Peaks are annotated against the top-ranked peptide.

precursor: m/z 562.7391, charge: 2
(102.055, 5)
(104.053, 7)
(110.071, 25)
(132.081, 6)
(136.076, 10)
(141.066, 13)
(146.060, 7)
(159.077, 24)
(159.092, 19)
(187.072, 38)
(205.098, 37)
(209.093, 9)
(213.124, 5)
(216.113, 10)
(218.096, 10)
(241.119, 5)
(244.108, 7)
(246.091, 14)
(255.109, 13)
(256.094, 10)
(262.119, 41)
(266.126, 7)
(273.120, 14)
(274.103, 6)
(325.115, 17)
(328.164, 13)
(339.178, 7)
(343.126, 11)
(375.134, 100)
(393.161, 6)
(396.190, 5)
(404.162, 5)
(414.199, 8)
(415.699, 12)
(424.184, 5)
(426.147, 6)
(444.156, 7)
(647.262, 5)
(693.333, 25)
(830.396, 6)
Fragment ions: y1 +W at 205.098, y2 +G at 262.119, y3 +M at 393.161, b2 +GE at 187.072, b3 +S at 274.103, y2-H2O at 244.108, y6-H2O at 647.262, b3-H2O at 256.094, b4-H2O at 343.126, a2 at 159.077, internal-GTN-H2O at 255.109, internal-GTN at 273.120, internal-GTNM at 404.162, E immonium at 102.055, M immonium at 104.053, W immonium at 159.092
ID: GESSVGTNMGW
Match probability: 99%
Modifications: none | Molecular formula: C46H69N13O18S | Error: +2.9 ppm | Bonds covered: 5 of 10 | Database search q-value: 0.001 | Organism: Homo sapiens | Measured neutral mass: 1123.464 Da | Residues the ladder does not order: G1-E2, S4-N8

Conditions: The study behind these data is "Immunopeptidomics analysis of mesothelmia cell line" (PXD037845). Species: Homo sapiens. The peptides were measured without protease digestion. MS/MS acquired on Orbitrap Fusion.